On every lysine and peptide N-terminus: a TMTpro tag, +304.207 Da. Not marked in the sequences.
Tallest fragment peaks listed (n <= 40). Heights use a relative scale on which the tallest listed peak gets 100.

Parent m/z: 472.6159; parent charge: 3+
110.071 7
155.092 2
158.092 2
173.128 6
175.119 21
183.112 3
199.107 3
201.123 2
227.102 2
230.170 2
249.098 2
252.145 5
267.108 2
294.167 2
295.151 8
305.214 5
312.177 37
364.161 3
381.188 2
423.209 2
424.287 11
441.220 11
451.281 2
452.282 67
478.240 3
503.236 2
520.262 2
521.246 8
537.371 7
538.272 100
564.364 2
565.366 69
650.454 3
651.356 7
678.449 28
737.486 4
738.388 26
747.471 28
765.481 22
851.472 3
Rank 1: FLLSLPEHR [confident]
Monoisotopic mass: 1414.8257 Da | Matched intensity: 96% | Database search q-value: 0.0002 | Protein match: 26S proteasome non-ATPase regulatory subunit 6 (Psmd6, Q99JI4) | Residues: 24-32 | Taxon: Mus musculus | Stretches of unproven order: none
Assignments: y1+ (175.119) | y2+ (312.177) | y3+ (441.220) | y4+ (538.272) | y5+ (651.356) | y6+ (738.388) | y7+ (851.472) | b1+ (452.282) | b2+ (565.366) | b3+ (678.449) | b4+ (765.481) | y1-NH3+ (158.092) | y2-H2O+ (294.167) | y2-NH3+ (295.151) | y3-H2O+ (423.209) | y4-H2O+ (520.262) | y4-NH3+ (521.246) | b4-H2O+ (747.471) | a1+ (424.287) | a2+ (537.371) | a3+ (650.454) | a4+ (737.486) | int LS-CO (173.128) | int LS-H2O (183.112) | int PE-CO (199.107) | int LS (201.123) | int PE (227.102) | int EH-H2O (249.098) | int EH (267.108) | int PEH (364.161) | imm(H) (110.071) | cleaved tag (305.214)

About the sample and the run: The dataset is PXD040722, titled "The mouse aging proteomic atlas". Taxonomy: Mus musculus. Sample conditions: strain: C57BL/6J; genotype: wild type; mixed in run: ages 6, 15, 24 and 30 months. The protease here was trypsin. The instrument in this experiment was Orbitrap Fusion Lumos.